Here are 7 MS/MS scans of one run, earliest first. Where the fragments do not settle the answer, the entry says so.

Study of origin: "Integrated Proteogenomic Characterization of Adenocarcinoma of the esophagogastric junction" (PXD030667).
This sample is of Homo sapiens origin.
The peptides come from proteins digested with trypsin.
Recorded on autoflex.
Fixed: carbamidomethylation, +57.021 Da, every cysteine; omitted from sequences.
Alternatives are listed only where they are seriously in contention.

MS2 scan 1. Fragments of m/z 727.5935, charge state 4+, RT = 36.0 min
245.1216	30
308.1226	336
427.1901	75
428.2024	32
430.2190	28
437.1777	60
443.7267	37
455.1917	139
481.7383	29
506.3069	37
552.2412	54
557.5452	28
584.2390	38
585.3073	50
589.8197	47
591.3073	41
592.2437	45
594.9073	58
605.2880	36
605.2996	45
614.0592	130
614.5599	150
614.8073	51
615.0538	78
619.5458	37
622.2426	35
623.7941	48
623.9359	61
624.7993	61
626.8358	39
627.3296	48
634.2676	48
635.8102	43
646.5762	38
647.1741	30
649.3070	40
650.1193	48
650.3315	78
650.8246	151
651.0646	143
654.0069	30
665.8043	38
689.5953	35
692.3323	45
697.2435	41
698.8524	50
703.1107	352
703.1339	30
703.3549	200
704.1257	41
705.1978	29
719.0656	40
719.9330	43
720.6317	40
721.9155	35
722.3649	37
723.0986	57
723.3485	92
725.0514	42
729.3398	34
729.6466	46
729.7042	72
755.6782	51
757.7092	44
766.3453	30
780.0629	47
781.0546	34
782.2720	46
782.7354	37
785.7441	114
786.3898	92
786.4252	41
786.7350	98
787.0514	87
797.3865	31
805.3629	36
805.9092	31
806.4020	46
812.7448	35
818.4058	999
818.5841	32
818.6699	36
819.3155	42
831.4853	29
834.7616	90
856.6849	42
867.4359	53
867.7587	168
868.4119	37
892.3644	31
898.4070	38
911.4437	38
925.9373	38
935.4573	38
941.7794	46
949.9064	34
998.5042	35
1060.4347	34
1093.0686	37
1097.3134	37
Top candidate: SGYFPSSSVKPCPVDGRPPISRPPS[Phospho]R
How sure: low, 45%
Runners-up: SGYFPSSSVKPCPVDGRPPIS[Phospho]RPPSR [low, 40%]
Too few site-determining ions to place the modification firmly.
Species: Homo sapiens
Neutral mass: 2906.345 Da
Labelled peaks (best match): 692.3323 -> y5, 650.3315 -> y11++, 805.9092 -> y14++ +PVD, 998.5042 -> y17++ +KPC, 818.4058 -> y22+++, 867.4359 -> y23+++ +F, 650.8246 -> y23++++, 308.1226 -> b3 +SGY, 455.1917 -> b4 +F, 552.2412 -> b5 +P, 649.3070 -> b12++, 911.4437 -> b17++, 698.8524 -> y12-H2O++, 797.3865 -> y14-NH3++, 925.9373 -> y16-NH3++, 437.1777 -> b4-H2O, 703.1107 -> precursor-H3PO4++++, 723.0986 -> precursor-H2O++++, 723.3485 -> precursor-NH3++++

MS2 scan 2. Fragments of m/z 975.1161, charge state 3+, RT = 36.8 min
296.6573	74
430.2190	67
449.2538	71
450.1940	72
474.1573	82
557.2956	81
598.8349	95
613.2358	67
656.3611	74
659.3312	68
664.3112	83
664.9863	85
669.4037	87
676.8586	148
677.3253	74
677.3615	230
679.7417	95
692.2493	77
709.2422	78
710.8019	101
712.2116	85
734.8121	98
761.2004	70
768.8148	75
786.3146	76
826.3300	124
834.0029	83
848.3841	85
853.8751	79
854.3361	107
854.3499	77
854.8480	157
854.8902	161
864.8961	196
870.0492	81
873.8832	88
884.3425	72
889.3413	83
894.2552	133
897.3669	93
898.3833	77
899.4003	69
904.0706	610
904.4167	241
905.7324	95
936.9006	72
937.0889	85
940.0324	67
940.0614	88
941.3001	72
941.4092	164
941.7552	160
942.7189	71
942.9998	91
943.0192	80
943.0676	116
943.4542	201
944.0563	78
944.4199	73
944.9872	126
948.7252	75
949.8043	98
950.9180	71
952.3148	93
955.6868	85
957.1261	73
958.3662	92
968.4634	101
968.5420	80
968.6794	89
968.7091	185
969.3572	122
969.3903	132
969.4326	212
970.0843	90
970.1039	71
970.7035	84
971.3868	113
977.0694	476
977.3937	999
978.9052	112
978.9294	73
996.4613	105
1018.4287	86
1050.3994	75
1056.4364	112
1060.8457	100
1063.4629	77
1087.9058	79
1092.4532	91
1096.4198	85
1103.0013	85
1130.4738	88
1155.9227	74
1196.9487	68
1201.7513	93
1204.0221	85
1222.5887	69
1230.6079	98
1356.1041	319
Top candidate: NVPESSPHS[Phospho]PCEGLPSEAALTPRPEGK
How sure: low, 50%
Runners-up: NVPESS[Phospho]PHSPCEGLPSEAALTPRPEGK [very low, 5%]; other [low, 45%]
Too few site-determining ions to place the modification firmly.
Neutral mass: 2922.326 Da
Labelled peaks (best match): 430.2190 -> y4, 449.2538 -> y8++, 968.5420 -> y9 +A, 676.8586 -> y13++, 904.0706 -> y25+++, 937.0889 -> y26+++ +V, 848.3841 -> b8, 786.3146 -> b14++, 692.2493 -> b12-H2O++, 826.3300 -> b15-NH3++, 969.3903 -> b18-H2O++, 969.4326 -> precursor-NH3+++, 677.3615 -> y13++ M+1

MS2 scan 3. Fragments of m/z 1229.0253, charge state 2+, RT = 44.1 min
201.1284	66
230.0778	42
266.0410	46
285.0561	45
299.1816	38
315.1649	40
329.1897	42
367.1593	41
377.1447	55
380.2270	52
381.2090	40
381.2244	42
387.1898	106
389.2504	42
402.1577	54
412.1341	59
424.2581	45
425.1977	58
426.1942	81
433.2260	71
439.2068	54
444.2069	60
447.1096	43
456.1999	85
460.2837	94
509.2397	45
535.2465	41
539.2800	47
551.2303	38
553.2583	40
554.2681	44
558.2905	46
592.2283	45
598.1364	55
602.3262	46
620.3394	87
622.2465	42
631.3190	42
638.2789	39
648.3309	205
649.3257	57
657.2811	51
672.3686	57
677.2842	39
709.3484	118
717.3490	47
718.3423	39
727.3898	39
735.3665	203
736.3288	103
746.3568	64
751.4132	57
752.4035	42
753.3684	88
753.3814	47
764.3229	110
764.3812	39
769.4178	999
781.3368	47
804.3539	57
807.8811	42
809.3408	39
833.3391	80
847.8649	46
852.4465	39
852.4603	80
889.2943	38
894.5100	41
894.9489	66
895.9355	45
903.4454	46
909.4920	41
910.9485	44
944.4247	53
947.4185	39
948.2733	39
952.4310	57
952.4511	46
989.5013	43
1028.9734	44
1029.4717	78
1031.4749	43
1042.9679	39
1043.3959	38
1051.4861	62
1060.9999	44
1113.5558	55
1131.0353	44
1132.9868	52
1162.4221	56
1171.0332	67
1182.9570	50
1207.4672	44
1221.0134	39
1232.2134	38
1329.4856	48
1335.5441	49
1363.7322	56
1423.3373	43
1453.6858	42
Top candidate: DVATS[Phospho]PISPTENNTT[Phospho]PPDALTR
How sure: high, 90%
Monoisotopic mass: 2456.0509 Da
Backbone bonds with an ion: 8 of 21
Species: Homo sapiens
Neutral mass: 2456.036 Da
Labelled peaks: 389.2504 -> y3 +LTR, 460.2837 -> y4 +A, 672.3686 -> y6 +PD, 769.4178 -> y7 +P, 1051.4861 -> y9 +TT[Phospho], 952.4511 -> y17++, 387.1898 -> b4, 764.3229 -> b7 +S[Phospho]PI, 558.2905 -> y5-NH3, 751.4132 -> y7-H2O, 752.4035 -> y7-NH3, 852.4603 -> y8-H3PO4, 903.4454 -> y17-H3PO4++, 456.1999 -> b5-H3PO4, 553.2583 -> b6-H3PO4, 753.3814 -> b8-H3PO4, 833.3391 -> b8-H2O, 736.3288 -> a7, 657.2811 -> internal PTENNT

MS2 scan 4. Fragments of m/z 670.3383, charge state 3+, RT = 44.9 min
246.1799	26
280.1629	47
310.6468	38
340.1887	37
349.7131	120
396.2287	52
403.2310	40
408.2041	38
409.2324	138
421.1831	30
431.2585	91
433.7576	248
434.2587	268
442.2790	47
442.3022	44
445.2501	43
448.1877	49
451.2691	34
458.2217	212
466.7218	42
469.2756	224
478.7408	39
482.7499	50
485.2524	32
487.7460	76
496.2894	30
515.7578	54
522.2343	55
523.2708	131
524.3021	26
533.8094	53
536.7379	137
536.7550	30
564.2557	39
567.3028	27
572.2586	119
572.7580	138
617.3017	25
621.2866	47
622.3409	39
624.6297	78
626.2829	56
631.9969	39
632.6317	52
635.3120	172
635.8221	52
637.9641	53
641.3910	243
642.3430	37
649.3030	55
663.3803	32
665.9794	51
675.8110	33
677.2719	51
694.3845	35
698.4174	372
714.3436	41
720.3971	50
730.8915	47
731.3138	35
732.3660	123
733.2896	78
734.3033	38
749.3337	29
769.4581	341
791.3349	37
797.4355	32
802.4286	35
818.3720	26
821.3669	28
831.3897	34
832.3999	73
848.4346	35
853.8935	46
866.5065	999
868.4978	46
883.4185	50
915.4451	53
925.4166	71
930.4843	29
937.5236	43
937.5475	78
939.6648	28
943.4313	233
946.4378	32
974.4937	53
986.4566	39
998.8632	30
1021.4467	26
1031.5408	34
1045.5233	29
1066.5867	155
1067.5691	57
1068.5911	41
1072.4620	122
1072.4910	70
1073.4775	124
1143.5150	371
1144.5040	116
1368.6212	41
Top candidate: LTHVDS[Phospho]PLEAPAGPLGQVK
How sure: very high, 98%
Monoisotopic mass: 2008.0031 Da
Backbone bonds with an ion: 10 of 18
Species: Homo sapiens
Neutral mass: 2007.993 Da
Labelled peaks: 246.1799 -> y2 +VK, 431.2585 -> y4 +GQ, 641.3910 -> y6 +PL, 698.4174 -> y7 +G, 349.7131 -> y7++, 769.4581 -> y8 +A, 866.5065 -> y9 +P, 433.7576 -> y9++, 937.5475 -> y10 +A, 469.2756 -> y10++, 1066.5867 -> y11 +E, 451.2691 -> b4, 733.2896 -> b6 +DS[Phospho], 943.4313 -> b8 +PL, 1072.4620 -> b9 +E, 536.7379 -> b9++, 1143.5150 -> b10 +A, 572.2586 -> b10++, 1368.6212 -> b13 +PAG, 730.8915 -> y15-H3PO4++, 635.3120 -> b6-H3PO4, 732.3660 -> b7-H3PO4, 925.4166 -> b8-H2O, 974.4937 -> b9-H3PO4, 487.7460 -> b9-H3PO4++, 1045.5233 -> b10-H3PO4, 523.2708 -> b10-H3PO4++, 635.8221 -> b13-H3PO4++, 675.8110 -> b13-H2O++, 340.1887 -> internal PLE, 434.2587 -> y9++ M+1, 572.7580 -> b10++ M+1

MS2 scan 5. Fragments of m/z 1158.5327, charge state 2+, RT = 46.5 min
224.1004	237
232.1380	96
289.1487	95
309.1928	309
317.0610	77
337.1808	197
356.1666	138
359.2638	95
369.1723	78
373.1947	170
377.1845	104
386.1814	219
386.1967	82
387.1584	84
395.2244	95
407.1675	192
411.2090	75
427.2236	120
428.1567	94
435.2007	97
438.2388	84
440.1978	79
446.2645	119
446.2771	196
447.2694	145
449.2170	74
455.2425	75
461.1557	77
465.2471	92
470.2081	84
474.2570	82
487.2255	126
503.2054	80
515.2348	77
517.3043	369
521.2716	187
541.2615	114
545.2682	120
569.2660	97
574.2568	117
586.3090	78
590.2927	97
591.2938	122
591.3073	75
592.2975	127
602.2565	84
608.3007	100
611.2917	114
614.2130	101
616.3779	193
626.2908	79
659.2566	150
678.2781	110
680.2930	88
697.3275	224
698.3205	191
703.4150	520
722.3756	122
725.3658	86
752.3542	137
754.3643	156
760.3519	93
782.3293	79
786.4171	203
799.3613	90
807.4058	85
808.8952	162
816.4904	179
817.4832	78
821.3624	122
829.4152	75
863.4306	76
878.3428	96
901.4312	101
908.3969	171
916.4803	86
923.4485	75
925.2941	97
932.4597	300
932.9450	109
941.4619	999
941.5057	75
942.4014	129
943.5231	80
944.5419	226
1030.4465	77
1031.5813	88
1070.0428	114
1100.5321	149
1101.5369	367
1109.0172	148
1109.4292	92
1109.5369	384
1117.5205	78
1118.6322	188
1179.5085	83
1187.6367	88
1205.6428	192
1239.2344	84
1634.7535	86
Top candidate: S[Phospho]GPLPSSSGSSSSSSQLSVATLGR
How sure: low, 45%
Runners-up: SGPLPSSS[Phospho]GSSSSSSQLSVATLGR [very low, 10%]; SGPLPS[Phospho]SSGSSSSSSQLSVATLGR [very low, 10%]; SGPLPSSSGSSS[Phospho]SSSQLSVATLGR [very low, 10%]; other [very low, 25%]
Too few site-determining ions to place the modification firmly.
Neutral mass: 2315.051 Da
Labelled peaks (best match): 232.1380 -> y2 +GR, 446.2771 -> y4 +TL, 517.3043 -> y5 +A, 616.3779 -> y6 +V, 703.4150 -> y7 +S, 816.4904 -> y8 +L, 944.5419 -> y9 +Q, 1031.5813 -> y10 +S, 1118.6322 -> y11 +S, 1205.6428 -> y12 +S, 941.4619 -> y20++, 1187.6367 -> y12-H2O, 725.3658 -> y15-NH3++, 932.4597 -> y20-H2O++, 932.9450 -> y20-NH3++, 224.1004 -> b3-H3PO4, 337.1808 -> b4-H3PO4, 521.2716 -> b6-H3PO4, 608.3007 -> b7-H3PO4, 752.3542 -> b9-H3PO4, 1109.5369 -> precursor-H3PO4++, 395.2244 -> internal PLPS, 503.2054 -> internal PSSSGS

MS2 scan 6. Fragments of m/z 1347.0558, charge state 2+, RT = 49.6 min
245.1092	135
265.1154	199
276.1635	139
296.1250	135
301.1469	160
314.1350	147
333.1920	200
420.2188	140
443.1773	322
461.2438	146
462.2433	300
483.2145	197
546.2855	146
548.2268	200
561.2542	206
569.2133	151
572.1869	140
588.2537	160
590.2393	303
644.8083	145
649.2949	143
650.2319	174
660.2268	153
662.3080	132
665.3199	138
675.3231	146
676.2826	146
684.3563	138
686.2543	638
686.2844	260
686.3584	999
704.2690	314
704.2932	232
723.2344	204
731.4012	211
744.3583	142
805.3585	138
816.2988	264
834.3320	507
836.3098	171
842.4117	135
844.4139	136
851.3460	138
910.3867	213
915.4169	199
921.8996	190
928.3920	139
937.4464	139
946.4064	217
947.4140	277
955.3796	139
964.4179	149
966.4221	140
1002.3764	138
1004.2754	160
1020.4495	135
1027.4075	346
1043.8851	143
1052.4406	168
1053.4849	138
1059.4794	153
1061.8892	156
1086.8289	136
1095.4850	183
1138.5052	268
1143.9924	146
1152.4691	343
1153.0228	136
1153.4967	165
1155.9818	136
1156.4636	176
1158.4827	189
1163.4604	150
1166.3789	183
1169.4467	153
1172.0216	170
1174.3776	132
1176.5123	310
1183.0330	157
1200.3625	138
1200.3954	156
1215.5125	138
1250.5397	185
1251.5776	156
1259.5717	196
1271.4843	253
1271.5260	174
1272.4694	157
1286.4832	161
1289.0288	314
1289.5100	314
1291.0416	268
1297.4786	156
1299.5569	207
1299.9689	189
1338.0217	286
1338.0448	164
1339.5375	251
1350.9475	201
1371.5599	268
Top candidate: ESSSPESFITEEVDESSS[Phospho]PQQGTR
How sure: moderate, 75%
Runners-up: ESSSPESFITEEVDESS[Phospho]SPQQGTR [very low, 10%]; other [very low, 15%]
Too few site-determining ions to place the modification firmly.
Species: Homo sapiens
Neutral mass: 2692.097 Da
Labelled peaks (best match): 276.1635 -> y2 +TR, 333.1920 -> y3 +G, 461.2438 -> y4 +Q, 686.3584 -> y6 +PQ, 1027.4075 -> y9 +SSS[Phospho], 1156.4636 -> y10 +E, 1271.4843 -> y11 +D, 921.8996 -> y16++, 704.2690 -> b7, 851.3460 -> b8 +F, 964.4179 -> b9 +I, 842.4117 -> y8-H3PO4, 686.2543 -> b7-H2O, 946.4064 -> b9-H2O, 1176.5123 -> b11-H2O, 1338.0448 -> precursor-H2O++, 296.1250 -> internal SPE-H2O, 314.1350 -> internal SPE

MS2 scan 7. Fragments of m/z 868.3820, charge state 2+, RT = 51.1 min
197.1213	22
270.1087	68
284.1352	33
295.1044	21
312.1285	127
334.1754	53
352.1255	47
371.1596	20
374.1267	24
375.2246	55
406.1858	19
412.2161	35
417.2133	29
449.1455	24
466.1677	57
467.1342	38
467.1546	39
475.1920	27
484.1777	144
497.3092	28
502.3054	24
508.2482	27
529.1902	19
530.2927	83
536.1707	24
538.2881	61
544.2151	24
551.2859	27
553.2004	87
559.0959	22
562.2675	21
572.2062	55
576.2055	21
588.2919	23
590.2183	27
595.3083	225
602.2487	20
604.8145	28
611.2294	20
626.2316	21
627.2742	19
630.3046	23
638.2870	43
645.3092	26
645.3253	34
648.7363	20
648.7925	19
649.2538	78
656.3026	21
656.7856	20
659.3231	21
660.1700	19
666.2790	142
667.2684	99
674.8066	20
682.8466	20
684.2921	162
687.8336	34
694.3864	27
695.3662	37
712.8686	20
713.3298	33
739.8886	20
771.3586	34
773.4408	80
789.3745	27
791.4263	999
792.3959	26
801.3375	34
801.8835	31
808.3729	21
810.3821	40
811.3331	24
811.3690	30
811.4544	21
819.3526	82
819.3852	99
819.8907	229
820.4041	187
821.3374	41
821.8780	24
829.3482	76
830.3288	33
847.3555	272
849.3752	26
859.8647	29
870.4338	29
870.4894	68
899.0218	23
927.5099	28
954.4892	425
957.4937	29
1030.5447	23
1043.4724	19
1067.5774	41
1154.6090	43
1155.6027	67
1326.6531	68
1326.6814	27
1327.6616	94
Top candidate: GS[Phospho]GQGDSLYPVGYLDK
How sure: very high, 99%
Monoisotopic mass: 1734.7502 Da
Backbone bonds with an ion: 10 of 15
Species: Homo sapiens
Neutral mass: 1734.749 Da
Labelled peaks: 375.2246 -> y3 +LDK, 538.2881 -> y4 +Y, 595.3083 -> y5 +G, 694.3864 -> y6 +V, 791.4263 -> y7 +P, 954.4892 -> y8 +Y, 1067.5774 -> y9 +L, 1154.6090 -> y10 +S, 1326.6531 -> y12 +GD, 467.1342 -> b5, 312.1285 -> b4-H3PO4, 484.1777 -> b6-H3PO4, 684.2921 -> b8-H3PO4, 847.3555 -> b9-H3PO4, 1043.4724 -> b11-H3PO4, 819.3852 -> precursor-H3PO4++, 859.8647 -> precursor-NH3++, 334.1754 -> internal GYL, 417.2133 -> internal YPVG, 645.3253 -> internal PVGYLD, 1327.6616 -> y12 M+1